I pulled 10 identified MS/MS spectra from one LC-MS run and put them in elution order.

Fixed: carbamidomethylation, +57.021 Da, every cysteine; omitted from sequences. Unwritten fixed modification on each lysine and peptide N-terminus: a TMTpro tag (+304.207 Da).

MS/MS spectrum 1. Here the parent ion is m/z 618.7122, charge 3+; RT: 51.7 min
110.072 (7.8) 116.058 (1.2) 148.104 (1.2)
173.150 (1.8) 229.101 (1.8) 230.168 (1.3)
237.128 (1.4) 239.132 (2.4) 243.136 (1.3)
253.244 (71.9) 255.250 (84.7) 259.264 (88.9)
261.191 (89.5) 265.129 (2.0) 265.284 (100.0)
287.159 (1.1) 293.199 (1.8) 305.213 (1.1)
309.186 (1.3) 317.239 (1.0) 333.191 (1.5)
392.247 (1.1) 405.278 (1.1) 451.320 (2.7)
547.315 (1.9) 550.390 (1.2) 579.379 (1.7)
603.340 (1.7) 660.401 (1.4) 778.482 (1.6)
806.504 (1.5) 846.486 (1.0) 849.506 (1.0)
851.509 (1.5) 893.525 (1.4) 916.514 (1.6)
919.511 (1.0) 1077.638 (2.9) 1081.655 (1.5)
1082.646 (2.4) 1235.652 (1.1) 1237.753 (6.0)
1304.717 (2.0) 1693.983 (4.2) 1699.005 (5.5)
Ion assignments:
mz,ion
451.320,y1
550.390,y2
893.525,y5
392.247,b1
603.340,b5^2
110.072,immonium H
305.213,tag ion
Peptide matches:
  SHKDEVVK 90%
Chemical formula: C64[13C]21H143N15[15N]6O23
Matched intensity: 3%
Bond coverage: 5 of 7
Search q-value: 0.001
Measured neutral mass: 1853.115 Da
Order taken from the database: H2-K3, D4-E5

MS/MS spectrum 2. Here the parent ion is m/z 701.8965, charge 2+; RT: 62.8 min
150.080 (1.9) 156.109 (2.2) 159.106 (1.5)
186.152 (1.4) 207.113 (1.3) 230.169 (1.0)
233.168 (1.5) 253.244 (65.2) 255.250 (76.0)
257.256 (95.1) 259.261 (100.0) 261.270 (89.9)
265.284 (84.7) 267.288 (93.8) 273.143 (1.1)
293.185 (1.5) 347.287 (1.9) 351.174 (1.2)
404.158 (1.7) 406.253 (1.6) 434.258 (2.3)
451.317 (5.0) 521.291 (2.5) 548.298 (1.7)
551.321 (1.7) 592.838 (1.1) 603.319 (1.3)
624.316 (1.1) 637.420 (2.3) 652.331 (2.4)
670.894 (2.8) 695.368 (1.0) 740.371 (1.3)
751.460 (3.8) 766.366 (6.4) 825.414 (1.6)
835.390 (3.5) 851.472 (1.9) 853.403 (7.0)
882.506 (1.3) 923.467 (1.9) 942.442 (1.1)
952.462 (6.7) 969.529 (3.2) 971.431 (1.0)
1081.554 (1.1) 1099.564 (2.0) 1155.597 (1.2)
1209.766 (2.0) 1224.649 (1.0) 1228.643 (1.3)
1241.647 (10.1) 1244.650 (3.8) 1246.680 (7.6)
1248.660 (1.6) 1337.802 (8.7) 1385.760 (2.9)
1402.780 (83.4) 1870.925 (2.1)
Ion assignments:
mz,ion
451.317,y1
637.420,y3
751.460,y4
882.506,y5
969.529,y6
434.258,b1
521.291,b2
652.331,b3
766.366,b4
853.403,b5
952.462,b6
835.390,b5-H2O
825.414,a5
1402.780,parent
Peptide matches:
  ESMNSVK 90%
Chemical formula: C47[13C]14H105N11[15N]4O19S
Matched intensity: 16%
Bond coverage: 6 of 6
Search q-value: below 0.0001
Measured neutral mass: 1401.778 Da
Order taken from the database: none

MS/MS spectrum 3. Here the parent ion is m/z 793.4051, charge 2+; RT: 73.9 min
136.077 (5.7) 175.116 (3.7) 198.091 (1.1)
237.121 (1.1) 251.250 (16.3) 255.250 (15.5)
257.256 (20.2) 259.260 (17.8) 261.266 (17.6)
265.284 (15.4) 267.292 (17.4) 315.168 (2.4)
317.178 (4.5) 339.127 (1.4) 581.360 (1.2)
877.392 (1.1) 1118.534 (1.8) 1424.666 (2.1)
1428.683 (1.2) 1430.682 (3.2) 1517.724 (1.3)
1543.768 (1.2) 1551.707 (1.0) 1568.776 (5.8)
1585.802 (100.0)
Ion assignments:
mz,ion
175.116,y1
877.392,y7
1118.534,y9
581.360,b2
1585.802,parent
136.077,immonium Y
Peptide matches:
  YLQSNSNNWR 90%
Chemical formula: C63[13C]7H105N19[15N]2O21
Matched intensity: 44%
Bond coverage: 4 of 9
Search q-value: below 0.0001
Measured neutral mass: 1584.796 Da
Order taken from the database: S4-W9

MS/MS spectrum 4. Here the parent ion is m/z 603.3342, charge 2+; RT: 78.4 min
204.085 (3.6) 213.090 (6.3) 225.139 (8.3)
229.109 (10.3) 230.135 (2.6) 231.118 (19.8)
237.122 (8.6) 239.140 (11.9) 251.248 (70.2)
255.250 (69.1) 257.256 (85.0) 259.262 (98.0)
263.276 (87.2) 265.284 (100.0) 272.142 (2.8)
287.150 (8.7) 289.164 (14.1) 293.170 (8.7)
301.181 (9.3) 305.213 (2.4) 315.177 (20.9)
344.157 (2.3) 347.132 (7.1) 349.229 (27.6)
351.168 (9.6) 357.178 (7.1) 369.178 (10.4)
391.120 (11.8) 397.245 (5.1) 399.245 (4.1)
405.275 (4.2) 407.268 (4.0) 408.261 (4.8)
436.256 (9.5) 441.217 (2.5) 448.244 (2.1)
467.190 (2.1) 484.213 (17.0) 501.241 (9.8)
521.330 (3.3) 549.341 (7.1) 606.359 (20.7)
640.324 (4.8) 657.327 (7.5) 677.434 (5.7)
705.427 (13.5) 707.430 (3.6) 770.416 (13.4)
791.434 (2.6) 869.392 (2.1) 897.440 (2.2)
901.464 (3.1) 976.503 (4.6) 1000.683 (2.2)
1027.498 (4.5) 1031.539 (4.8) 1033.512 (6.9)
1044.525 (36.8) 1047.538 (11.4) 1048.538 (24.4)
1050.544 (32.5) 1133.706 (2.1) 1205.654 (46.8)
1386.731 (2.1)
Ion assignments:
mz,ion
289.164,y2
501.241,y4
657.327,y6
770.416,y7
436.256,b1
549.341,b2
606.359,b3
705.427,b4
1031.539,b7
484.213,y4-NH3
408.261,a1
677.434,a4
1205.654,parent
305.213,tag ion
Peptide matches:
  MLGVPDNR 90%
Chemical formula: C45[13C]7H89N13[15N]2O15S
Matched intensity: 17%
Bond coverage: 6 of 7
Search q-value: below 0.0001
Measured neutral mass: 1204.654 Da
Order taken from the database: P5-D6

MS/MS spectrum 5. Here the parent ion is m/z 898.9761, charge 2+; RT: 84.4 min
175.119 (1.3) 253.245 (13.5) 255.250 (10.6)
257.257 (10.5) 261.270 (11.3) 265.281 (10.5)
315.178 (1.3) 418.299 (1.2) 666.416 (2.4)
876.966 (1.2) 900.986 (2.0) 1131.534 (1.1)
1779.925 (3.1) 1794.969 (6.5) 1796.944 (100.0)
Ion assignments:
mz,ion
175.119,y1
1131.534,y10
418.299,b1
666.416,b3
1796.944,parent
Peptide matches:
  ITFPSSQQEAQTR 90%
Chemical formula: C71[13C]7H126N20[15N]2O26
Matched intensity: 60%
Bond coverage: 3 of 12
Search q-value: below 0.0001
Measured neutral mass: 1795.938 Da
Order taken from the database: T2-F3, P4-T12

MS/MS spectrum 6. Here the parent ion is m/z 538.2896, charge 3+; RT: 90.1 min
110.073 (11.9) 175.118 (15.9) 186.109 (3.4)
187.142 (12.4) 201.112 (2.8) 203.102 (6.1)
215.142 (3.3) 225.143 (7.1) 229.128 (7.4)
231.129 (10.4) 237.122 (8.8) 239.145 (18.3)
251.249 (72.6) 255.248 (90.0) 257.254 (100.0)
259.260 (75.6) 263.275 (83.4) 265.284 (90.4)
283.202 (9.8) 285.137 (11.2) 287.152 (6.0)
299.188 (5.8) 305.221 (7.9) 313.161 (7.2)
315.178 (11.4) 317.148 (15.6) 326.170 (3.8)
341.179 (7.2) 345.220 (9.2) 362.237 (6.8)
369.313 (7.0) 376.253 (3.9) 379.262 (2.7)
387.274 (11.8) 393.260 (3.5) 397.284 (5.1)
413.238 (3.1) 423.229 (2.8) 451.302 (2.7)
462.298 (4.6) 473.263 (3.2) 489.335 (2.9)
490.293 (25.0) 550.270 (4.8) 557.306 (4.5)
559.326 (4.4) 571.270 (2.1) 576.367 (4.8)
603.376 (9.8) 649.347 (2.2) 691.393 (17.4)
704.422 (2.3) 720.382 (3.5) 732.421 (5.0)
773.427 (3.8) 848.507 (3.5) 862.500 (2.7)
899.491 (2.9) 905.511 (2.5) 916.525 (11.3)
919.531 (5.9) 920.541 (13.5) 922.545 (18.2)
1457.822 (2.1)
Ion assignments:
mz,ion
175.118,y1
550.270,y4
649.347,y5
720.382,y6
376.253,b1
489.335,b2
576.367,b3
Peptide matches:
  AISSTEAVFNNR 90%
Chemical formula: C63[13C]7H114N18[15N]2O23
Matched intensity: 4%
Bond coverage: 7 of 11
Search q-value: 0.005
Measured neutral mass: 1611.847 Da
Order taken from the database: S4-E6, F9-N11

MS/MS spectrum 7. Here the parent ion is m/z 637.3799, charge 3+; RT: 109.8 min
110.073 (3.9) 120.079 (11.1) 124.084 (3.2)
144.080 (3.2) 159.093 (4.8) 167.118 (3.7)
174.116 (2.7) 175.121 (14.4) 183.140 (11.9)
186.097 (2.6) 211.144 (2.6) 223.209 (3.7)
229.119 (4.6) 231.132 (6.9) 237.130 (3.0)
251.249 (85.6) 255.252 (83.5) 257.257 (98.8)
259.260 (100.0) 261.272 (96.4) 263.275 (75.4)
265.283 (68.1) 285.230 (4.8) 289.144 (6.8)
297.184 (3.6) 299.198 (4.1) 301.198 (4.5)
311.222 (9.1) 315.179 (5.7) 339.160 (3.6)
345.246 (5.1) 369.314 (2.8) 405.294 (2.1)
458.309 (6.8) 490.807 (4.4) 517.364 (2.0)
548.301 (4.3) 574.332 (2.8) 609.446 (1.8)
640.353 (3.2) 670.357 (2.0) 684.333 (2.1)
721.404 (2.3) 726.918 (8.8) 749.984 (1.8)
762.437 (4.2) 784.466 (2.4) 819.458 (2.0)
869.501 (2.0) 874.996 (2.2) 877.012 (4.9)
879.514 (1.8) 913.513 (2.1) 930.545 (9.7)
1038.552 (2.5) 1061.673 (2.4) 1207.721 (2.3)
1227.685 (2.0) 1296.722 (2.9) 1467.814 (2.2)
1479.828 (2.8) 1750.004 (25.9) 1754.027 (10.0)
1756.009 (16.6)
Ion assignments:
mz,ion
175.121,y1
458.309,y4
930.545,y8
548.301,b2
490.807,b3^2
726.918,b7^2
762.437,b8^2
913.513,y8-NH3
120.079,immonium F
Peptide matches:
  QDKPLFDAVIR 90%
Chemical formula: C75[13C]14H146N18[15N]4O23
Matched intensity: 7%
Bond coverage: 5 of 10
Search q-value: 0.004
Measured neutral mass: 1909.118 Da
Order taken from the database: Q1-D2, P4-D7, V9-I10

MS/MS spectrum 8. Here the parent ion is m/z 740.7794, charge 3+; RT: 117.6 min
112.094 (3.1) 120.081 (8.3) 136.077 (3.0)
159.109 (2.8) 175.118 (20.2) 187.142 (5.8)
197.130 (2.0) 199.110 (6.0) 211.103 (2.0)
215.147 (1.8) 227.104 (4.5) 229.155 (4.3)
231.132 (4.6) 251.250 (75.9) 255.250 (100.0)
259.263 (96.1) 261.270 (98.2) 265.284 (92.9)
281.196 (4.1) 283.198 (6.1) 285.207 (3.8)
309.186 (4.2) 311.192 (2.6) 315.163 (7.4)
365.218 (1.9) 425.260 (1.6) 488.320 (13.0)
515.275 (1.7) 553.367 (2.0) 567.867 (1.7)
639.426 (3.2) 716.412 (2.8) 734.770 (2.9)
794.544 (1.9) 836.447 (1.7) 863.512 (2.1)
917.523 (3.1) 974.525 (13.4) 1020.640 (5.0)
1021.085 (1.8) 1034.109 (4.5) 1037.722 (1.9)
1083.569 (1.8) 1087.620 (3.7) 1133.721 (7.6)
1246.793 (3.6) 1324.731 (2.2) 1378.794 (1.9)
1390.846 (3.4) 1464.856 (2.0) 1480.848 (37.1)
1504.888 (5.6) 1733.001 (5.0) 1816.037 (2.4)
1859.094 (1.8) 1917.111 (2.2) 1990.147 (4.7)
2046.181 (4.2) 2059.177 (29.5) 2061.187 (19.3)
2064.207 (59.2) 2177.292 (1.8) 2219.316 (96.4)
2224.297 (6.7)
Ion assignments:
mz,ion
175.118,y1
488.320,y4
917.523,y8
974.525,y9
1087.620,y10
1859.094,y14
794.544,b2
1020.640,b4
1133.721,b5
1246.793,b6
1390.846,b8
1504.888,b9
1733.001,b11
2046.181,b14
1816.037,b12-H2O
734.770,parent-H2O^3
Peptide matches:
  GKPEIIGSNLDTLVR 90%
Chemical formula: C86[13C]14H172N22[15N]4O29
Matched intensity: 10%
Bond coverage: 10 of 14
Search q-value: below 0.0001
Measured neutral mass: 2219.316 Da
Order taken from the database: P3-E4, L10-D11, T12-V14

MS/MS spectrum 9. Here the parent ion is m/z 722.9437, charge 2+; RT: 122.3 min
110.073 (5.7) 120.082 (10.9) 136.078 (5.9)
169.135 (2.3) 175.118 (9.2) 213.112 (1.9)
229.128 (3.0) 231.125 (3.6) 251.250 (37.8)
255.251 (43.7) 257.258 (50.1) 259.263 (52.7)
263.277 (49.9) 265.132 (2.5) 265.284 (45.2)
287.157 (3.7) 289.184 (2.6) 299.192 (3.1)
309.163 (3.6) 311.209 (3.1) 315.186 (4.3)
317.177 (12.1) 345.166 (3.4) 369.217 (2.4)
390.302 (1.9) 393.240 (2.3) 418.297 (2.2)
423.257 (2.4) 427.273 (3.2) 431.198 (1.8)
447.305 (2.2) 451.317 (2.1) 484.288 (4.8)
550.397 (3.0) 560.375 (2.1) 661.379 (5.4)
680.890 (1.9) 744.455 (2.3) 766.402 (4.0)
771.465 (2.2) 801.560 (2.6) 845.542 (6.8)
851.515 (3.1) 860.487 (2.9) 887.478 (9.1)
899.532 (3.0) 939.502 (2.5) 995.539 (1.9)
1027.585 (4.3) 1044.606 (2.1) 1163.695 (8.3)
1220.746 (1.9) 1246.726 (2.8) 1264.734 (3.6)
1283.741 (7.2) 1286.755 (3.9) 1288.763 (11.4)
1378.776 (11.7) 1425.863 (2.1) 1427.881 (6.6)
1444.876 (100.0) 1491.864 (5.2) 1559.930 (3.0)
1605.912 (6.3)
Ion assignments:
mz,ion
175.118,y1
771.465,y7
899.532,y8
1027.585,y9
418.297,b1
1044.606,b7
390.302,a1
1444.876,parent
Peptide matches:
  LQQGALELLR 90%
Chemical formula: C58[13C]7H114N16[15N]2O18
Matched intensity: 20%
Bond coverage: 5 of 9
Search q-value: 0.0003
Measured neutral mass: 1443.873 Da
Order taken from the database: G4-E7

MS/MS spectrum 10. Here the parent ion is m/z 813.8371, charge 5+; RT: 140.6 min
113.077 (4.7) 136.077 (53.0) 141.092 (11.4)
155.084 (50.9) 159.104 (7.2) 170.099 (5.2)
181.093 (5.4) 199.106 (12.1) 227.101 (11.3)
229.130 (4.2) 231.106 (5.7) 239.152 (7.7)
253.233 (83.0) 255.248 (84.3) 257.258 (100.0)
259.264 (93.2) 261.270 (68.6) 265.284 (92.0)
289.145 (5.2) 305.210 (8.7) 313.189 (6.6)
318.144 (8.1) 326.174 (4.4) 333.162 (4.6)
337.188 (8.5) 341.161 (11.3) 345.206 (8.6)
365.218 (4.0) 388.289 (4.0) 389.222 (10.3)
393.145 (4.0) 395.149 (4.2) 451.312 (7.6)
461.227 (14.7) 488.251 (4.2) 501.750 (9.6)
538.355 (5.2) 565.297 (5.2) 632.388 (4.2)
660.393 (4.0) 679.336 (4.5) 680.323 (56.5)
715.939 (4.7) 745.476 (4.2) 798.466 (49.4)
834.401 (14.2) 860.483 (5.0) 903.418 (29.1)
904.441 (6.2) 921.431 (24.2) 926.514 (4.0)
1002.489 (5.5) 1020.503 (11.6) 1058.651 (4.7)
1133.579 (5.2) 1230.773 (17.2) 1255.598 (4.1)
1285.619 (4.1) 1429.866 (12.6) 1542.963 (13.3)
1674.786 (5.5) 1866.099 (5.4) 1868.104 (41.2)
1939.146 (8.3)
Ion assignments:
mz,ion
451.312,y1
538.355,y2
798.466,y4
1230.773,y5
1429.866,y7
1542.963,y8
1868.104,y11
1939.146,y12
565.297,b2
680.323,b3
834.401,b5
921.431,b6
1020.503,b7
1133.579,b8
903.418,b6-H2O
1002.489,b7-H2O
313.189,internal-LAQ
318.144,internal-PGY
488.251,internal-PGYVA
136.077,immonium Y
Peptide matches:
  MEDPGSVLSTACGTPGYVAPEVLAQKPYSK 90%
Chemical formula: C162[13C]21H293N37[15N]6O55S2
Matched intensity: 32%
Bond coverage: 14 of 29
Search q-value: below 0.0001
Measured neutral mass: 4064.149 Da
Order taken from the database: M1-E2, P4-G5, S9-V18, P20-V22, A24-Q25, P27-Y28

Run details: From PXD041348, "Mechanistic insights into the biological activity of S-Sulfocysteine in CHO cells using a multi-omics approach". Origin (species): Cricetulus griseus. The study examines how S-sulfocysteine, a cysteine derivative used in feeds, is taken up and metabolized by antibody-producing CHO-K1 GS cells during a fed-batch process. Cells fed cysteine or S-sulfocysteine were sampled over culture days for metabolomics and TMT-based proteomics. These runs are high-pH fractions of one TMT-multiplexed day-10 proteome sample. Conditions of this sample: run type: fraction series; strain: CHO-K1 GS; material: cells; extract: tryptic peptides, high pH reversed-phase fraction; fraction: fraction 3. Enzyme used for proteolysis: trypsin. Spectra were acquired on timsTOF Pro.